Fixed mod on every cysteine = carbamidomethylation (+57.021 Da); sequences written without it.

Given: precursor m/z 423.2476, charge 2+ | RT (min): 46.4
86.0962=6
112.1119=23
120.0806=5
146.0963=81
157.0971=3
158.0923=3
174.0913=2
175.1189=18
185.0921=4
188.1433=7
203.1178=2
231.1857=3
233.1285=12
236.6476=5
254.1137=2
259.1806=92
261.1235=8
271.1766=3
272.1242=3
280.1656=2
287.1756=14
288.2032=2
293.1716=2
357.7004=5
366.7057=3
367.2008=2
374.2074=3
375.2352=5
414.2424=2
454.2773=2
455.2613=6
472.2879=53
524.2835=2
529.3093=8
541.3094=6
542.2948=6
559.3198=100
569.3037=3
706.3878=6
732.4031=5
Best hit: [+26.0157]-LFSPSLR, moderate
Measured neutral mass: 844.481 Da
Peak annotations:
86.0962=6 [imm L/I]
112.1119=23 [a1]
120.0806=5 [imm F]
146.0963=81 [unassigned]
157.0971=3 [internal SP-CO]
158.0923=3 [y1-NH3]
174.0913=2 [unassigned]
175.1189=18 [y1]
185.0921=4 [internal SP]
188.1433=7 [unassigned]
203.1178=2 [unassigned]
231.1857=3 [unassigned]
233.1285=12 [unassigned]
236.6476=5 [y4++]
254.1137=2 [internal SPS-H2O]
259.1806=92 [a2]
261.1235=8 [unassigned]
271.1766=3 [y2-NH3]
272.1242=3 [internal SPS]
280.1656=2 [y5++]
287.1756=14 [b2]
288.2032=2 [y2]
293.1716=2 [unassigned]
357.7004=5 [unassigned]
366.7057=3 [unassigned]
367.2008=2 [unassigned]
374.2074=3 [b3]
375.2352=5 [y3]
414.2424=2 [parent-H2O++]
454.2773=2 [y4-H2O]
455.2613=6 [y4-NH3]
472.2879=53 [y4]
524.2835=2 [unassigned]
529.3093=8 [unassigned]
541.3094=6 [y5-H2O]
542.2948=6 [y5-NH3]
559.3198=100 [y5]
569.3037=3 [unassigned]
706.3878=6 [y6]
732.4031=5 [unassigned]

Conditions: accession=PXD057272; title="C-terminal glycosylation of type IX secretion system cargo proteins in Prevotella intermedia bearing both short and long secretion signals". The sample derives from Prevotella intermedia ATCC 25611 = DSM 20706. Recorded for this sample: strain: ATCC 25611; medium: brain-heart infusion and tryptic soy broth with hemin, vitamin K and cysteine; time: 24 h growth. Peptides were produced with trypsin as the protease. Measured on Orbitrap Fusion Lumos.